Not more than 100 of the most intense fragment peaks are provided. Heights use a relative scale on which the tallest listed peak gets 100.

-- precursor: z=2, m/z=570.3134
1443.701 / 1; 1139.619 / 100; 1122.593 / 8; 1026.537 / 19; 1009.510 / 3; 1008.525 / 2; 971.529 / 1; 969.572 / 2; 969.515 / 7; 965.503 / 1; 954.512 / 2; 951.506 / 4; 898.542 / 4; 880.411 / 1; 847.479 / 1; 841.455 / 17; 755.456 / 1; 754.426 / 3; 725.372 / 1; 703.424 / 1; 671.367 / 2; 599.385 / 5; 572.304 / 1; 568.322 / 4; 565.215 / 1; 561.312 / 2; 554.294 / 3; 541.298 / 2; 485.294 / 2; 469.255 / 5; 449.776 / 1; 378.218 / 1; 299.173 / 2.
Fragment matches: 469.255 (y3) | 568.322 (y4) | 754.426 (y5) | 841.455 (y6) | 969.515 (y7) | 1026.537 (y8) | 299.173 (b3) | 572.304 (b5) | 671.367 (b6) | 965.503 (b8) | 951.506 (y7-18) | 1008.525 (y8-18) | 1009.510 (y8-17) | 554.294 (b5-18) | 561.312 (prec-18^2+) | 1139.619 (prec)
Shortlist:
1) IGQSK(cm)VFFR - 75%
Neutral mass: 1138.612 Da

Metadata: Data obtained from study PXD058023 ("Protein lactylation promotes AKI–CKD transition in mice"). Sample source (organism): Mus musculus. Sample conditions: material: kidney. Cleaved with trypsin. Instrument of acquisition: timsTOF Pro. The peak lists were processed by MaxQuant, which moves fragments of known charge to their 1+ m/z.